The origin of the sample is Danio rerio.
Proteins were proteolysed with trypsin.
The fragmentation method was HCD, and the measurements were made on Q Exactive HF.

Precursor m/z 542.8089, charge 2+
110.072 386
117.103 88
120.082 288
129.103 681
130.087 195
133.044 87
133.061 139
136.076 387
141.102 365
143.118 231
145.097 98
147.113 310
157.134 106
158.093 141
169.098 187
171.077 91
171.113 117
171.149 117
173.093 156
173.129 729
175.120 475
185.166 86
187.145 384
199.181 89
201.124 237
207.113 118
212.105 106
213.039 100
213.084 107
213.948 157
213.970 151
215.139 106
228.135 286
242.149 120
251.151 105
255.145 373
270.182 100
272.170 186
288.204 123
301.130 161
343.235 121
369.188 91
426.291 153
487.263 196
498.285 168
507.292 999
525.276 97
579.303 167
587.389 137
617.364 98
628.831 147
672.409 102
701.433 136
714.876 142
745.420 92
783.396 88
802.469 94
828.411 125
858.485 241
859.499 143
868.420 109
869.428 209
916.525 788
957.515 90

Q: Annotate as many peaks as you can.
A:
y1	175.120
y2	288.204
y5	587.389
y6	701.433
y8	859.499
y9	916.525
y10 2+	507.292
b2	169.098
y1-NH3	158.093
y10-H2O 2+	498.285
a2	141.102
PGG internal	212.105

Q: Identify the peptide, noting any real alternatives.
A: APGGTNSIVLR
Match confidence: 0.99
Not ruled out: none

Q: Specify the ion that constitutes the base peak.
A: The ion y10 2+ gives the peak at m/z 507.292; it corresponds to the last 10 residues (PGGTNSIVLR), charge 2+.